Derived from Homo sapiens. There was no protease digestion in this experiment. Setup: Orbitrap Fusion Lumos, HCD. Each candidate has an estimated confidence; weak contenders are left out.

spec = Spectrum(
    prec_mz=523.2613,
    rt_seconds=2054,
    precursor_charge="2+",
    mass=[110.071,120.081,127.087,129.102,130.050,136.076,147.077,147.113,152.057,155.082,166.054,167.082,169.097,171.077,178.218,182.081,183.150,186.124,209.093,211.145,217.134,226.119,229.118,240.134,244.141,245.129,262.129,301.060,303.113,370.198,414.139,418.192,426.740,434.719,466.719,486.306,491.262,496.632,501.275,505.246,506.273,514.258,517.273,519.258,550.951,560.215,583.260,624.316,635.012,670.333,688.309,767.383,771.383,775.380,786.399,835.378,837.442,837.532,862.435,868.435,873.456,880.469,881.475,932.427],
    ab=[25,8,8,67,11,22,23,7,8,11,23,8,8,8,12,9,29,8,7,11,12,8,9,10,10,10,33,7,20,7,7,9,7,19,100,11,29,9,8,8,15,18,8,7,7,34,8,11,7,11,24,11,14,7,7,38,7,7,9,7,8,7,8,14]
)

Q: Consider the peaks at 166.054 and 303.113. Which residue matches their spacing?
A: A difference of 137.059 is observed; it matches histidine (H), residue mass 137.059.

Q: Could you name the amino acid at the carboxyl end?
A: Methionine (M)

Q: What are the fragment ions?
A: {"166.054": "y(1)", "303.113": "y(2)", "560.215": "y(5)", "688.309": "y(6)", "835.378": "y(7)", "418.192": "y(7)(2+)", "932.427": "y(8)", "466.719": "y(8)(2+)", "211.145": "b(2)", "486.306": "b(4)", "880.469": "b(8)", "624.316": "y(6)-64", "771.383": "y(7)-64", "868.435": "y(8)-64", "434.719": "y(8)-64(2+)", "183.150": "a(2)", "491.262": "prec-64(2+)", "514.258": "prec-18(2+)", "186.124": "internal KG", "217.134": "internal PF-28", "245.129": "internal PF", "110.071": "imm H", "120.081": "imm F"}

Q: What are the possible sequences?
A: LPFKGAEHM[Oxidation] [0.99]

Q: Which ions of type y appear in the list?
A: y1, y2, y5, y6, y7 and y8.

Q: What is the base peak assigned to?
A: Peak at m/z 466.719, assigned y(8)(2+): the last 8 residues (PFKGAEHM), charge 2+.